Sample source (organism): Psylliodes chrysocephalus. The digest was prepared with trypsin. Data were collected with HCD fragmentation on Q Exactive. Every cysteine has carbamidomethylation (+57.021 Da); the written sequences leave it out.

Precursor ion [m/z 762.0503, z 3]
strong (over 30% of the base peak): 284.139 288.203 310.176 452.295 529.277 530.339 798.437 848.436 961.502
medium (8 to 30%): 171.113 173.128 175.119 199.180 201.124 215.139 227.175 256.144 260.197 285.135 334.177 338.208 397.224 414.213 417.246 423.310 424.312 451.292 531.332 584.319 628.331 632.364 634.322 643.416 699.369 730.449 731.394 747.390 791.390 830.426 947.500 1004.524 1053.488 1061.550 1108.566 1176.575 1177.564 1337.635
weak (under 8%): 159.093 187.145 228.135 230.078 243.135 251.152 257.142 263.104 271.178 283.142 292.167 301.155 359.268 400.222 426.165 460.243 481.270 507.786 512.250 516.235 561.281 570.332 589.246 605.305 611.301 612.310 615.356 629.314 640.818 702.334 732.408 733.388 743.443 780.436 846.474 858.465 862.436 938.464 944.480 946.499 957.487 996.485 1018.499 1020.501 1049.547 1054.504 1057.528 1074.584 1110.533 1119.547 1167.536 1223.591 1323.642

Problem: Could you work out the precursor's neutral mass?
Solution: 2283.129 Da, from (m/z − 1.00728) × 3.

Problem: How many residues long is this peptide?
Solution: Residues: 22.

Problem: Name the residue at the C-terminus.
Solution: Lysine [K].

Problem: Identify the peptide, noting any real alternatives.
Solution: AVGDKVEVYFDGGVTDGTDVLK
Assignment confidence: secure

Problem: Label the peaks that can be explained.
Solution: 171.113: b2, 228.135: b3, 230.078: int DGG, 260.197: y2, 359.268: y3, 400.222: int VGDK, 426.165: int YFD, 570.332: b6, 612.310: b11^2, 632.364: y6, 640.818: b12^2, 699.369: b7, 747.390: y7, 780.436: b8-H2O, 798.437: b8, 830.426: y8-H2O, 848.436: y8, 944.480: b9-NH3, 947.500: y9, 961.502: b9, 1004.524: y10, 1020.501: y19-NH3^2, 1057.528: y20^2, 1061.550: y11, 1108.566: b10, 1176.575: y12, 1223.591: b11, 1323.642: y13, 1337.635: b13

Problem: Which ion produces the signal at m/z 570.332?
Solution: The identity of the m/z 570.332 peak is b6: the first 6 residues (AVGDKV), charge 1+.

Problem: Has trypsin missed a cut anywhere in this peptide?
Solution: Yes, 1; the enzyme did not cut after K5.

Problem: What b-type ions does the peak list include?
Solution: b2, b3, b6, b7, b8, b9, b10, b11, b12 and b13.